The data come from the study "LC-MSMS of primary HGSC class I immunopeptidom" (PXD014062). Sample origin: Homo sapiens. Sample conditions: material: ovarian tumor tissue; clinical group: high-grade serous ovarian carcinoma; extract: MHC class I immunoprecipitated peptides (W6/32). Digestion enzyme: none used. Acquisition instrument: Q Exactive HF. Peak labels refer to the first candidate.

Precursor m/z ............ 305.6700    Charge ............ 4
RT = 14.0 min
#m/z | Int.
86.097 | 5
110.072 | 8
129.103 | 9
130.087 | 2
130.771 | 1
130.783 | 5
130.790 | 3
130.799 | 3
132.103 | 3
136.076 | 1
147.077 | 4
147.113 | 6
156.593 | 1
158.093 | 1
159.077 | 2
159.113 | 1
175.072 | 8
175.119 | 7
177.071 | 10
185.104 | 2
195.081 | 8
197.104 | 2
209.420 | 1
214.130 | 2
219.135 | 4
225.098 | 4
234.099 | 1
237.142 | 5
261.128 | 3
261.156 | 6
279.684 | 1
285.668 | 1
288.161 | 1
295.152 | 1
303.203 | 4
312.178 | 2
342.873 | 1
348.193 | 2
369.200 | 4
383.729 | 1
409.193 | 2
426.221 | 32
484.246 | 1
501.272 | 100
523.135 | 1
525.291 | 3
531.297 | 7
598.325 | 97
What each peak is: y1 175.119; y2 312.178; y2(2+) 156.593; y3 369.200; y3(2+) 185.104; y4 426.221; y5 525.291; b4 501.272; b5 598.325; b6(2+) 348.193; y1-NH3 158.093; y2-NH3 295.152; y4-NH3 409.193; b4-NH3 484.246; imm(H) 110.072
Putative peptide: RRMGPPVGGHR
Match confidence: very strong
Chemical formula: C50H86N22O12S
Theoretical neutral mass: 1218.6516 Da
Mass error: -0.6 ppm
Share of listed intensity explained: 69%
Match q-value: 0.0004
Source protein: Heterogeneous nuclear ribonucleoprotein L (HNRNPL, P14866)
Organism: Homo sapiens
Observed mass: 1218.651 Da